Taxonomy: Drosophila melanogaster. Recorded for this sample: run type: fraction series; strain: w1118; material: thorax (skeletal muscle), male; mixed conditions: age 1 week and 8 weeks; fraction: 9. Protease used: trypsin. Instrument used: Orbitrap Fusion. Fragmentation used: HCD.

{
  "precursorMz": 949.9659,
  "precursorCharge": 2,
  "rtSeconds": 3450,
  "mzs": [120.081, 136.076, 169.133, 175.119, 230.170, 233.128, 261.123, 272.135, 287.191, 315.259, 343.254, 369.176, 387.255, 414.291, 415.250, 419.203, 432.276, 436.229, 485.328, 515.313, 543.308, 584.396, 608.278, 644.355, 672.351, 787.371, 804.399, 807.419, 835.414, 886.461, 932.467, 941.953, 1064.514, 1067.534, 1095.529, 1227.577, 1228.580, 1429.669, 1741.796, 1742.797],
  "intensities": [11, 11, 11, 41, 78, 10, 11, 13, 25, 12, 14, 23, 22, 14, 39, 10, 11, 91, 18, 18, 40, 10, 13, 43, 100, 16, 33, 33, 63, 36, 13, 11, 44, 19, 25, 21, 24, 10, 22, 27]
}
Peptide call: [+229.1629]-GQQEYPYPVGDFNR
Match confidence: 99%
Modifications: a TMT 6/10/11-plex tag on the N-terminus; Formula: C83[13C]4H124N21[15N]O26; Calculated monoisotopic mass: 1897.9162 Da; Bond coverage: 10 of 13; Protein: GH14572p (Gbp2, Q7K533); Position in protein: 115-128; Order taken from the database: P8-V9, G10-D11, F12-N13
Fragment matches: 672.35 = b4; 436.23 = y3; 230.17 = whole tag; 835.41 = b5; 1064.51 = y9; 644.36 = a4; 175.12 = y1; 543.31 = b3; 415.25 = b2; 807.42 = a5; 804.40 = y7; 1095.53 = b7; 287.19 = b1; 1228.58 = y10 isotope; 369.18 = internal-PVGD; 387.26 = a2; 1227.58 = y10; 1067.53 = a7; 515.31 = a3; 787.37 = y7-NH3; 608.28 = y5; 932.47 = b6; 272.14 = y2-NH3; 120.08 = F immonium; 261.12 = internal-YP; 136.08 = Y immonium; 233.13 = internal-YP-CO; 419.20 = y3-NH3